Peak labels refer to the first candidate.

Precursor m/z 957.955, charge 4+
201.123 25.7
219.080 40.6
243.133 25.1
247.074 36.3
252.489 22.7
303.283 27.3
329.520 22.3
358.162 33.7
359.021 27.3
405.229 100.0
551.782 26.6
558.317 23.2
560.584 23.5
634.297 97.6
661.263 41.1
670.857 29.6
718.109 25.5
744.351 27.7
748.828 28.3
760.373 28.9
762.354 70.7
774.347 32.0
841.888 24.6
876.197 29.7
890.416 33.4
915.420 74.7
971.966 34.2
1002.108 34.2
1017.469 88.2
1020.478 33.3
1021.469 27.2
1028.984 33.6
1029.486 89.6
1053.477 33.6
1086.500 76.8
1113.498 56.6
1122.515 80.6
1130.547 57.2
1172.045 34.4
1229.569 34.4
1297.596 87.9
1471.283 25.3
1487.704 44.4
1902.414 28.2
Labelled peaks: 405.229 y3 +MVR; 634.297 y6 +GGD; 762.354 y7 +Q; 890.416 y8 +Q; 1053.477 y9 +Y; 1297.596 y11 +PF; 841.888 y14^2+ +NRD; 915.420 y15^2+ +F; 971.966 y16^2+ +L; 1028.984 y17^2+ +N; 1086.500 y18^2+ +D; 247.074 b2 +DM; 661.263 b6; 774.347 b7 +I; 1017.469 b9 +KD; 1130.547 b10 +I; 1487.704 b13 +LED; 744.351 b13^2+; 1020.478 y17-NH3^2+; 1113.498 y19-NH3^2+; 1122.515 b20-NH3^2+; 219.080 a2; 243.133 internal LE; 358.162 internal LED
Leading candidate: DMTGQQIKDILEDVADNLFNRDPFYQQGGDMVR
Reliability: near certain
Formula: C164H254N46O56S2
Cleavages seen: 17 of 32
Species: Chlorobaculum tepidum
Neutral mass: 3827.791 Da
Order not shown by the fragments: D1-M2, T3-Q6, K8-D9, L11-D13, V14-A15, N20-D22, P23-F24, G28-D30, M31-R33

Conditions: The sample was sourced from Chlorobaculum tepidum TLS. Proteolysis was carried out with trypsin. Note that fragmentation was by HCD.